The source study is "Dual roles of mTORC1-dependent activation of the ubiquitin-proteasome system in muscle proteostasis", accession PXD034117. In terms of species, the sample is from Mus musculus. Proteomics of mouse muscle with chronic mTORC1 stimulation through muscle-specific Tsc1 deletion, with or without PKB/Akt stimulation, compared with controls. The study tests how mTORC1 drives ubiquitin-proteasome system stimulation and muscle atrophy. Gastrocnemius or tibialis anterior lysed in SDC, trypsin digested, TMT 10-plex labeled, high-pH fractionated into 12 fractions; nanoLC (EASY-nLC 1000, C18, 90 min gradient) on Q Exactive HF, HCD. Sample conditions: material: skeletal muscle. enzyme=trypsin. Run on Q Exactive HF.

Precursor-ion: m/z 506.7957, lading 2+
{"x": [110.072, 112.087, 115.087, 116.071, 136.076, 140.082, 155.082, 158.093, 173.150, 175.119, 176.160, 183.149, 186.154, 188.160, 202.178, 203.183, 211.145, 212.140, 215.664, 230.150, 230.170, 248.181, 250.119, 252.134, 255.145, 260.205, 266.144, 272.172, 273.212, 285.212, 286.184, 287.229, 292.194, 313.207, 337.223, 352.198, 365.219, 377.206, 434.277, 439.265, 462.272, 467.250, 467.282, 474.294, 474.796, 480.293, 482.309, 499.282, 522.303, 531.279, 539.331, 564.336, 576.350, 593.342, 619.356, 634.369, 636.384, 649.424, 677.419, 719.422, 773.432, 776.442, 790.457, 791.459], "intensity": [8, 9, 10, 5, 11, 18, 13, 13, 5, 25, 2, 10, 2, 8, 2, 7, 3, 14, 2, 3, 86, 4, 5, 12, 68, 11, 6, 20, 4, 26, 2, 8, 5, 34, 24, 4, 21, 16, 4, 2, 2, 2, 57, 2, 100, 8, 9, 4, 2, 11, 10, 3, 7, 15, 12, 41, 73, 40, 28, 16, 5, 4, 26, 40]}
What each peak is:
112.087 Imm-R-17
158.093 y1-17
175.119 y1
230.170 intact tag
252.134 int PGP
255.145 y2-17
272.172 y2
365.219 int PGPL
377.206 b1
462.272 int PGPLP
467.282 b3-64
474.796 prec-64^2
482.309 y4
522.303 y5-17
531.279 b3
539.331 y5
564.336 b4-64
619.356 y6-17
636.384 y6
677.419 b5-64
Proposed peptide: [TMT6plex]-M[Oxidation]PGPLPR
Confidence in the match: 0.99
Modifications: a TMT 6/10/11-plex tag on the N-terminus and oxidation on M1
Elemental formula: C42[13C]4H78N11[15N]O11S
Monoisotopic mass: 1011.5738 Da
Precursor error: +3.0 ppm
Cleavages seen: 5 of 6
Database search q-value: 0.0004
Source protein: Fibromodulin (Fmod, P50608)
Protein positions: 170-176
Measured neutral mass: 1011.577 Da
Order not shown by the fragments: P4-L5